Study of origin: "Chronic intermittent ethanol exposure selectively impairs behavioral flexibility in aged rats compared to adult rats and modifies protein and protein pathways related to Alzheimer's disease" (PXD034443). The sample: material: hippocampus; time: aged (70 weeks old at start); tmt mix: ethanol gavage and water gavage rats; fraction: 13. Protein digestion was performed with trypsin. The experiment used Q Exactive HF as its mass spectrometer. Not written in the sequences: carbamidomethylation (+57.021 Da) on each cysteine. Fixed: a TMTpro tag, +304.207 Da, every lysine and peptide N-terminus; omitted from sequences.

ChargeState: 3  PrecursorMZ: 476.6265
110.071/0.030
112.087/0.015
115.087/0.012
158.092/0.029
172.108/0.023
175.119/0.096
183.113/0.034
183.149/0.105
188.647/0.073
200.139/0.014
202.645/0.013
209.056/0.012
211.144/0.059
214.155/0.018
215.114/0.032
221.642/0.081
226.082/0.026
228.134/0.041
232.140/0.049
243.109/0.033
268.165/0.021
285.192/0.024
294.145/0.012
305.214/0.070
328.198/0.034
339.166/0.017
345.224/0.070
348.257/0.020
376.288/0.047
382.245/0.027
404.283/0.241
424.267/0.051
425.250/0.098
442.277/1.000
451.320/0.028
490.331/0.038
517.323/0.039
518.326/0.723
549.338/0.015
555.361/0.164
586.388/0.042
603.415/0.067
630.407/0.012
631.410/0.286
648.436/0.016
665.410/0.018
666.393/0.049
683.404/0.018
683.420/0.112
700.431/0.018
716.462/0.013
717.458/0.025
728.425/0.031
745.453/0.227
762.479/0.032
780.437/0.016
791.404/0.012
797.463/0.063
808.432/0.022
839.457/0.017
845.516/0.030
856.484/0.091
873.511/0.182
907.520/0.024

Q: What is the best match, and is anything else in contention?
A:
1) VNLNQIPLGR	99%

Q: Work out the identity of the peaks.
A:
- R-NH3 immonium, 112.087
- y1-NH3, 158.092
- y1, 175.119
- int(IP-CO), 183.149
- int(NL-CO), 200.139
- int(IP), 211.144
- y2-NH3, 215.114
- y4^2, 221.642
- int(NL), 228.134
- y2, 232.140
- int(NQ), 243.109
- int(PLG), 268.165
- tag ion, 305.214
- y3-NH3, 328.198
- y3, 345.224
- a1, 376.288
- b1, 404.283
- y4-H2O, 424.267
- y4-NH3, 425.250
- y4, 442.277
- a2, 490.331
- b2, 518.326
- y5, 555.361
- a3, 603.415
- b3, 631.410
- y6-NH3, 666.393
- y6, 683.420
- a4, 717.458
- b4-NH3, 728.425
- b4, 745.453
- y7-NH3, 780.437
- y7, 797.463
- a5, 845.516
- b5-NH3, 856.484
- b5, 873.511

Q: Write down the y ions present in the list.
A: y1, y2, y3, y4, y5, y6 and y7.

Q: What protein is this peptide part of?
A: SPRY domain-containing protein 7 (Spryd7, Q5M7T2), residues 86 to 95.